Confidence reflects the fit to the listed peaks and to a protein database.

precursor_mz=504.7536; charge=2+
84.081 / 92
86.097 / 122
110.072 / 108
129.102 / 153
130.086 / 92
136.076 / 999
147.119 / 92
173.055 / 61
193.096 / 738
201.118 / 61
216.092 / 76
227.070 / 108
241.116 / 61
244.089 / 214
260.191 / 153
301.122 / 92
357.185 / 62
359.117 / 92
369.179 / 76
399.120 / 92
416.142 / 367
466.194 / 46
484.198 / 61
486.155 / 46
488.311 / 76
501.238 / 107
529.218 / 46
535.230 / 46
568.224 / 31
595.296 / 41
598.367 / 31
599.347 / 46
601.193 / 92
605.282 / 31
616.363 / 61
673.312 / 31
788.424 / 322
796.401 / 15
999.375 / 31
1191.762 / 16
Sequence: GYGDQDILK
Match confidence: 0.50
Lower-ranked matches: GYGDQDLLK 0.50
I/L variants: identical fragment masses.
Peaks accounted for (best match):
84.081 / 92 imm(K-NH3)
86.097 / 122 imm(L/I)
110.072 / 108 ?
129.102 / 153 y1-H2O
130.086 / 92 y1-NH3
136.076 / 999 imm(Y)
147.119 / 92 ?
173.055 / 61 internal-GD
193.096 / 738 a2
201.118 / 61 ?
216.092 / 76 ?
227.070 / 108 ?
241.116 / 61 ?
244.089 / 214 internal-DQ
260.191 / 153 y2
301.122 / 92 ?
357.185 / 62 y6-H2O++
359.117 / 92 internal-DQD
369.179 / 76 ?
399.120 / 92 ?
416.142 / 367 internal-GDQD
466.194 / 46 ?
484.198 / 61 ?
486.155 / 46 ?
488.311 / 76 y4
501.238 / 107 ?
529.218 / 46 ?
535.230 / 46 ?
568.224 / 31 ?
595.296 / 41 ?
598.367 / 31 y5-H2O
599.347 / 46 y5-NH3
601.193 / 92 ?
605.282 / 31 ?
616.363 / 61 y5
673.312 / 31 ?
788.424 / 322 y7
796.401 / 15 ?
999.375 / 31 ?
1191.762 / 16 ?

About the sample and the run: The proteins underwent trypsin digestion.